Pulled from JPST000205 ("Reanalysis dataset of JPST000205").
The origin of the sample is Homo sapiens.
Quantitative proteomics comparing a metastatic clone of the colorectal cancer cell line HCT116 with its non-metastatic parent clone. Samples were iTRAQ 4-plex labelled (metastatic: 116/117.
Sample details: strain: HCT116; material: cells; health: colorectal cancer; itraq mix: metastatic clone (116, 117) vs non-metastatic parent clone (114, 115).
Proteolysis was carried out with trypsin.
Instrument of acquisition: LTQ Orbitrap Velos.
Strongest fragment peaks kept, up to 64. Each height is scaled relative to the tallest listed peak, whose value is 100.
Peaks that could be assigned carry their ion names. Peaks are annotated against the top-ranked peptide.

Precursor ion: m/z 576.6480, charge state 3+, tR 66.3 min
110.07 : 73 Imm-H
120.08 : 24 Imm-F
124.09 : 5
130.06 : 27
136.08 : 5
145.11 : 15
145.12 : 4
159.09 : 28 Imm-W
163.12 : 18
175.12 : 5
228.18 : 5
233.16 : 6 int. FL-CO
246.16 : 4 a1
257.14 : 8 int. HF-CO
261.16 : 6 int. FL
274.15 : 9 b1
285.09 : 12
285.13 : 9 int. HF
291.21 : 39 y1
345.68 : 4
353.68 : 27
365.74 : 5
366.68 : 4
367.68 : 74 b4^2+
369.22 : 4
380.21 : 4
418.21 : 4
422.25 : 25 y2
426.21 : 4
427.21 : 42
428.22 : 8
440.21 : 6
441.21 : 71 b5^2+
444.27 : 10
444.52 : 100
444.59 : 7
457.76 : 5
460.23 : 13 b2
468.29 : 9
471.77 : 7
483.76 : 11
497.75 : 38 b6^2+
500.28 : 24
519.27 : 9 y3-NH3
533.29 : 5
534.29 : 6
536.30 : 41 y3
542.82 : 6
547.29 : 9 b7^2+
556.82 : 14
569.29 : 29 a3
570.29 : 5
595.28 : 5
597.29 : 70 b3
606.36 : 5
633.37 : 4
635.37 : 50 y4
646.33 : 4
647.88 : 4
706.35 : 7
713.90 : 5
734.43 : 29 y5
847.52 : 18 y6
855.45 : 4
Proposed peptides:
- [iTRAQ4plex]-EWHHFLVVNMK[iTRAQ4plex] - secure, 99%
Mods: an iTRAQ 4-plex tag on the N-terminus and an iTRAQ 4-plex tag on K11; Formula: C76[13C]6H122N20[15N]2O17S; Bond coverage: 10 of 10; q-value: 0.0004; From protein: Phosphatidylethanolamine-binding protein 1 (PEBP1, P30086); Location: 83-93